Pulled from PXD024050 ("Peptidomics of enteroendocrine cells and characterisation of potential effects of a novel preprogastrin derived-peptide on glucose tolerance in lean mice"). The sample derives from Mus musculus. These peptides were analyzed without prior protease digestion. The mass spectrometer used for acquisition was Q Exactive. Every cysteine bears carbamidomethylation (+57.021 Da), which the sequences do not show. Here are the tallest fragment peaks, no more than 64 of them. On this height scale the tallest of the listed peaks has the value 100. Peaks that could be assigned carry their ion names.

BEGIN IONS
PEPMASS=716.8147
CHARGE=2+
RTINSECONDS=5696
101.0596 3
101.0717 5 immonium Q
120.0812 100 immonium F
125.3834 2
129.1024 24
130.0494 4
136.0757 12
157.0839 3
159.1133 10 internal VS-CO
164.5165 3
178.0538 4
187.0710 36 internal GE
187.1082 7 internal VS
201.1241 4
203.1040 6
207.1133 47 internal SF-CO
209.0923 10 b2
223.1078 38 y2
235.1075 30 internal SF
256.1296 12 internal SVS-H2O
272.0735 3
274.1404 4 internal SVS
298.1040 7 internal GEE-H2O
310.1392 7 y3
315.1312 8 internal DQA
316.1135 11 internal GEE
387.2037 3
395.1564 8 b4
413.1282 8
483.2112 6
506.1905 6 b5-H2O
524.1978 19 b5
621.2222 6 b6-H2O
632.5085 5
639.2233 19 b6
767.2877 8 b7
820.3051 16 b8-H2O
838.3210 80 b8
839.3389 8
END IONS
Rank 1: [Gln->pyro-Glu]-QPGEEDQAVSVSFG
ID confidence: firm
Theoretical neutral mass: 1431.6154 Da
Precursor mass error: -0.4 ppm
Bond coverage: 8 of 13
Precursor neutral mass: 1431.615 Da
Order taken from the database: Q1-P2, G3-E4, V9-V11, F13-G14